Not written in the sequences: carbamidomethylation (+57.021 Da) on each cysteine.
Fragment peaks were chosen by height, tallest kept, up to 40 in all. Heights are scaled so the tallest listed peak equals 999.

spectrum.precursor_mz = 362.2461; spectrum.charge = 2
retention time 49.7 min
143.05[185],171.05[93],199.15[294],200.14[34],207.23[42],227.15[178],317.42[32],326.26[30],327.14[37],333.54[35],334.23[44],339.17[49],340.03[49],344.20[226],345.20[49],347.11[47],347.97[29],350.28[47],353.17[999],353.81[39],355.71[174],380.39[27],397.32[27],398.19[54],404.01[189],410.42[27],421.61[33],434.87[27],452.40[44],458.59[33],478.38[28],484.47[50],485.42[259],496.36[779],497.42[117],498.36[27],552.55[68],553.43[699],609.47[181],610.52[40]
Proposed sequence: GITILAK(+8.01), probable
Modified residues: a heavy SILAC label on K7; Mass error: -0.7 ppm; Intensity explained: 41%; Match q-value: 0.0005; Protein's organism: Staphylococcus aureus; Measured neutral mass: 722.478 Da; Residues the ladder does not order: G1-I2, L5-K7
Peak assignments:
- y(3), 339.17
- y(4), 452.40
- y(4)^2, 227.15
- y(5), 553.43
- b(2), 171.05
- a(2), 143.05
- precursor-H2O^2, 353.17

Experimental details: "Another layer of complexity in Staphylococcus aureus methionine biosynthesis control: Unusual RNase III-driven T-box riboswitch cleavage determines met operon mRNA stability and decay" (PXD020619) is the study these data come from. The sample derives from Staphylococcus aureus subsp. aureus str. Newman. Proteins were digested with trypsin. The fragments were produced by CID. Low-resolution MS/MS; allow 0.5 m/z on fragment masses.